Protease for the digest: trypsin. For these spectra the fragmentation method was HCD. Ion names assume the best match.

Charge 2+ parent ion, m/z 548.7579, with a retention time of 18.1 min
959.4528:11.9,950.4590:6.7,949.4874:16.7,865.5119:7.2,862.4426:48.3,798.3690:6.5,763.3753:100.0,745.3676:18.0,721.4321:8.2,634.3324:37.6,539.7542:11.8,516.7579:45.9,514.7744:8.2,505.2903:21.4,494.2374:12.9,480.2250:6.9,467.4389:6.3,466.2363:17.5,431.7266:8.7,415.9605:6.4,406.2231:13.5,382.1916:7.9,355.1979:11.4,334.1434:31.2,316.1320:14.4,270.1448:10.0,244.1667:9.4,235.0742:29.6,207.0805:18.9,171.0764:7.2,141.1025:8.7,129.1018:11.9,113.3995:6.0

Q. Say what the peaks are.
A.
406.2231: y3 +CRK
505.2903: y4 +V
634.3324: y5 +E
763.3753: y6 +E
382.1916: y6++
862.4426: y7 +V
431.7266: y7++
235.0742: b2 +M[+15.9949]S
334.1434: b3 +V
129.1018: y1-H2O
745.3676: y6-H2O
466.2363: y8-H2O++
171.0764: b2-CH4SO
270.1448: b3-CH4SO
316.1320: b3-H2O
207.0805: a2
516.7579: parent-CH4SO++
539.7542: parent-H2O++

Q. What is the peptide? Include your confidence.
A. M[+15.9949]SVEEVCRK (confidence 0.99)

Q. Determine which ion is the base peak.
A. The m/z 763.3753 peak is y6, meaning the last 6 residues (EEVCRK), charge 1+.

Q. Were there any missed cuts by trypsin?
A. The missed-cleavage count is 1, with no cut after R8.

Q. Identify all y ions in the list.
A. y3, y4, y5, y6 and y7.